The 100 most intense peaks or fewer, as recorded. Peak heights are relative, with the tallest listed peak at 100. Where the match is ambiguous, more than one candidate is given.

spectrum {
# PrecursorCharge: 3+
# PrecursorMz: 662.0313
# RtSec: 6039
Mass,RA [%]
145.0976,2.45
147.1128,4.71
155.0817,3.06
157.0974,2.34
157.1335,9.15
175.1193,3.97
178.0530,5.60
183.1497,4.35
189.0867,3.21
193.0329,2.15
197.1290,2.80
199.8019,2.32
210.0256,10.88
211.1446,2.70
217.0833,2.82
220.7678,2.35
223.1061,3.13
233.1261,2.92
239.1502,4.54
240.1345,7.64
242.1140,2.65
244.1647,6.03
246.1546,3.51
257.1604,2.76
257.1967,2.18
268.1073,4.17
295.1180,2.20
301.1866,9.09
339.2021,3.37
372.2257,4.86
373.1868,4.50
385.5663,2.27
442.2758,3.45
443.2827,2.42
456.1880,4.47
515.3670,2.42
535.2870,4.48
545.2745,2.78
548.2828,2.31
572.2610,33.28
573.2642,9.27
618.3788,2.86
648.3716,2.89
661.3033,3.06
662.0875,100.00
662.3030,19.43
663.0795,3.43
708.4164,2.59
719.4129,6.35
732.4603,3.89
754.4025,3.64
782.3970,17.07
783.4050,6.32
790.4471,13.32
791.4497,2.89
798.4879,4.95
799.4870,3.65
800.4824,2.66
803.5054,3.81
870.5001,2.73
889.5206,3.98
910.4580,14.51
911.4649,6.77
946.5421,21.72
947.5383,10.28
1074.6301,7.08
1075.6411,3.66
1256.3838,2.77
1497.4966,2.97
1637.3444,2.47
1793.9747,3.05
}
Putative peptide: (ac)-GMRGQPLQKGVAALYAGPK (high, 99%)
Formula: C88H146N26O24S; Calculated monoisotopic mass: 1983.0724 Da; Explained intensity: 44%; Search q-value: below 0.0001; From protein: Small ribosomal subunit protein mS29 (LtaPh_1200400, A0A640KGW8); Location: 2-20; Precursor neutral mass: 1983.072 Da
Fragment ions: y1 147.1128, y2 244.1647, y3 301.1866, y4 372.2257, y5 535.2870, y6 648.3716, y7 719.4129, y8 790.4471, y9 889.5206, y10 946.5421, y11 1074.6301, b5 572.2610, b7 782.3970, b8 910.4580, a7 754.4025, int. GP 155.0817, int. GV 157.0974, int. PL-CO 183.1497, int. PL 211.1446, int. QK 257.1604, int. QPL 339.2021, b5 M+1 573.2642, b7 M+1 783.4050, y8 M+1 791.4497, b8 M+1 911.4649, y10 M+1 947.5383, y11 M+1 1075.6411

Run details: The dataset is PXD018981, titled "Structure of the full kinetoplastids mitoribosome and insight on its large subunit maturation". Species in the dataset: Leishmania tarentolae and Trypanosoma cruzi cruzi. Proteolysis: trypsin. Fragmentation by HCD; spectra measured on Q Exactive.